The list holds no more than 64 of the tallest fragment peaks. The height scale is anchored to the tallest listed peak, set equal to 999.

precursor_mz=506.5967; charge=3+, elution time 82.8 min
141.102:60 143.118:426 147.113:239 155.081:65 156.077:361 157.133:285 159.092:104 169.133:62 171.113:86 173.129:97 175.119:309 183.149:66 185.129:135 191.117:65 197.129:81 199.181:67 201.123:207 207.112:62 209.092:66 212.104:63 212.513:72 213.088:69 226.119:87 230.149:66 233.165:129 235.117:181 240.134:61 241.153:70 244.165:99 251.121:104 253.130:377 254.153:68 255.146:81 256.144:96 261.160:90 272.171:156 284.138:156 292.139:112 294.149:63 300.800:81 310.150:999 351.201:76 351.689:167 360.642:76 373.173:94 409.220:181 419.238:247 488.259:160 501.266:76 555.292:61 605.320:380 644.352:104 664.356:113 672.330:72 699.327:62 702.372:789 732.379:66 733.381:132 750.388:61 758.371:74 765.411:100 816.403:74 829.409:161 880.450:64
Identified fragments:
- 175.119: y1
- 272.171: y2
- 419.238: y3
- 605.320: y4
- 702.372: y5
- 351.689: y5^2
- 373.173: b3
- 501.266: b4
- 816.403: b7
- 672.330: b11^2
- 255.146: y2-NH3
- 226.119: b2-H2O
- 699.327: b6-H2O
- 159.092: W immonium
Interpretation: DKEKN[+0.9840]TVPWFPR [0.95]
Molecular formula: C70H104N18O20
Calculated monoisotopic mass: 1516.7674 Da
Error: +0.6 ppm
Matched intensity: 28%
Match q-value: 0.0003
Protein: Phenylalanine-4-hydroxylase (Pah, P04176)
Position in protein: 112-123
Observed mass: 1516.768 Da
Order not fixed by the main ion series: D1-E3, N5-V7

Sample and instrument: Organism: Rattus norvegicus. The study asks how long-term dietary disulfiram changes the liver proteome in relation to its anti-obesity effects. Male Sprague-Dawley rats were fed standard diet alone or supplemented with a low or high dose of disulfiram for 12 weeks (8 per group). Livers were analysed by label-free proteomics. Sample details: strain: Sprague-Dawley; material: liver; treatment: none (standard diet alone); dose: 0 mg/kg body weight; medium: standard diet; time: 12 weeks. Digestion protease: trypsin. Measured on Q Exactive (HCD).